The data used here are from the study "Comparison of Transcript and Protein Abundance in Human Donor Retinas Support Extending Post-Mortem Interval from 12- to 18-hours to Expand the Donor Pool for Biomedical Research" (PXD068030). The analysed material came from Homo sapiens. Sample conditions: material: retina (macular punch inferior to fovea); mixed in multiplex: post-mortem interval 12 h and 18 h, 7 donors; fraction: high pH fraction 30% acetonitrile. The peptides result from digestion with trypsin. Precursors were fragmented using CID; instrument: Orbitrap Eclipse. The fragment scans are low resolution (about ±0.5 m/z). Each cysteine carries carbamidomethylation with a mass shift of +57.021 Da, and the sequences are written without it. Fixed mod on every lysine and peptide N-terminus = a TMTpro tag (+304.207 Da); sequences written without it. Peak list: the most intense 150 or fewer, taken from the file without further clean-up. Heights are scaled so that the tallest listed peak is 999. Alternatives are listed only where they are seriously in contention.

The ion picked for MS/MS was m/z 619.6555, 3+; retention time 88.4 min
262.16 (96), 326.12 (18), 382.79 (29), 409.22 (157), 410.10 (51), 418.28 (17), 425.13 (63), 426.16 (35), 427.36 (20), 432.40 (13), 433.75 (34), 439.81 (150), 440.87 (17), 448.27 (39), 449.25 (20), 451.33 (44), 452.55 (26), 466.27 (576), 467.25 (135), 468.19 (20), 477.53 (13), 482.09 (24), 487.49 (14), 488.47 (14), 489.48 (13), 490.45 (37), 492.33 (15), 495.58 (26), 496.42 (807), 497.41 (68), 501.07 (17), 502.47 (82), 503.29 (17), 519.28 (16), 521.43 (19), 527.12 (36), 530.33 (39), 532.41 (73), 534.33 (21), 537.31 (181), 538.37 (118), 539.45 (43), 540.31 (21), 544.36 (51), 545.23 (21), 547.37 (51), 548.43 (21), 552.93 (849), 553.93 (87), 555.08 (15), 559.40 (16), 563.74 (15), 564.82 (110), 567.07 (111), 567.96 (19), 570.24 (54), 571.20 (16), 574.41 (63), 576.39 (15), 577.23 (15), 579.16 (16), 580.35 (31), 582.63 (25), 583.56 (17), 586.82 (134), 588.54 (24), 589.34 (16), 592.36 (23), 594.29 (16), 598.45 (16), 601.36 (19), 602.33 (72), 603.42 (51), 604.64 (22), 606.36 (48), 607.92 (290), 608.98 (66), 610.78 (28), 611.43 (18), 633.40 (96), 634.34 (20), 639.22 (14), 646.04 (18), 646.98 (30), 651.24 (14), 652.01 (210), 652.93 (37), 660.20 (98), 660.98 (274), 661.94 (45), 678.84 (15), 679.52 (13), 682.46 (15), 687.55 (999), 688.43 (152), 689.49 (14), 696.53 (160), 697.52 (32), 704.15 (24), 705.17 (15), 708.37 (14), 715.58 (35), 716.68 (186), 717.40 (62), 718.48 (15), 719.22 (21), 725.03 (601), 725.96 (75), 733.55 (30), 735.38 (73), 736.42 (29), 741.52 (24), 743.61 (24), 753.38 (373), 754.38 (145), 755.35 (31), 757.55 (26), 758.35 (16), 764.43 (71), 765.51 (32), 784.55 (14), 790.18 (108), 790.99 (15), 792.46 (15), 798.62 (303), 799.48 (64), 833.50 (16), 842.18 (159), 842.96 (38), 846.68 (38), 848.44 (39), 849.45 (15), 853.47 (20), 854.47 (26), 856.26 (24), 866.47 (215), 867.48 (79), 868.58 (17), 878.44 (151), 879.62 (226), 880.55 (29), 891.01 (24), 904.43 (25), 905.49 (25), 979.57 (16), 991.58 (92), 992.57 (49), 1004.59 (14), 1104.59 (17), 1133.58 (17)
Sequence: NDVMNLLESAGFSR, 99%
Calculated mass: 1855.9423 Da; Precursor mass error: +1.3 ppm; Backbone bonds with an ion: 11 of 13; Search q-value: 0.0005; Taxon: Homo sapiens; Observed mass: 1855.945 Da
Fragment ions: y2+ (262.16), y3+ (409.22), y3+ iso1 (410.10), y8++ (433.75), b5++ (439.81), y4-H2O+ (448.27), y4+ (466.27), y4+ iso1 (467.25), b6++ (496.42), b2+ (534.33), y5+ (537.31), y10++ (547.37), b7++ (552.93), y6-H2O+ (606.36), b3+ (633.40), b3+ iso1 (634.34), b9-H2O++ (652.01), b9++ (660.98), b10-H2O++ (687.55), b10++ (696.53), b11++ (725.03), y7+ (753.38), y7+ iso1 (754.38), b4+ (764.43), b4+ iso1 (765.51), b12++ (798.62), b13++ (842.18), y8+ (866.47), y8+ iso1 (867.48), b5+ (878.44), b6+ (991.58), b6+ iso1 (992.57)